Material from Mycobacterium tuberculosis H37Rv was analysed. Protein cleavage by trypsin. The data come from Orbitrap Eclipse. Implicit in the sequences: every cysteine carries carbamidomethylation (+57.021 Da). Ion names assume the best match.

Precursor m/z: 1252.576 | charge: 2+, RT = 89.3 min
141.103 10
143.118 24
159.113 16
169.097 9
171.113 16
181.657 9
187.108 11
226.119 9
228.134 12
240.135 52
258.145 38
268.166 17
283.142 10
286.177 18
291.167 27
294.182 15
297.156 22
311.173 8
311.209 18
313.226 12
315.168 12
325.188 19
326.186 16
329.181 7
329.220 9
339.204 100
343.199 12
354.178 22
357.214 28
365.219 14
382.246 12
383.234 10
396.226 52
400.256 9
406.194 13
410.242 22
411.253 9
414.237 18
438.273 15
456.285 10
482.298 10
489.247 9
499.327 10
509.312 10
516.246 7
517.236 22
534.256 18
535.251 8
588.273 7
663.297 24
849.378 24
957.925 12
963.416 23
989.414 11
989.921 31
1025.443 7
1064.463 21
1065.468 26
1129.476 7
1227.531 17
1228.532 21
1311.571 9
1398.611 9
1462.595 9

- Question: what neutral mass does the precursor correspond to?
  Using (m/z − 1.00728) × 2, the mass is 2503.137 Da.

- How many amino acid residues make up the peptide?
  Peptide length = 24 residues.

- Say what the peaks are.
  291.17 y_3+ +GSK; 406.19 y_4+ +D; 534.26 y_5+ +Q; 663.30 y_6+ +E; 849.38 y_7+ +W; 963.42 y_8+ +N; 1064.46 y_9+ +T; 1227.53 y_10+ +Y; 989.41 y_18++; 171.11 b_2+ +GI; 258.15 b_3+ +S; 357.21 b_4+ +V; 456.29 b_5+ +V; 516.25 y_5-H2O+; 1065.47 y_20-H2O++; 240.14 b_3-H2O+; 339.20 b_4-H2O+; 438.27 b_5-H2O+; 509.31 b_6-H2O+; 143.12 a_2+; 329.22 a_4+; 141.10 internal-AP-CO; 159.11 internal-SV-CO; 169.10 internal-AP; 187.11 internal-SV; 226.12 internal-PAG; 268.17 internal-VAP; 283.14 internal-PAGG; 286.18 internal-SVV; 297.16 internal-APAG; 354.18 internal-PAGGA; 1228.53 y_10+ isotope

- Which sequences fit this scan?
  GISVVAPAGGAYSM(ox)YTNWEQDGSK
Match confidence: firm, 99%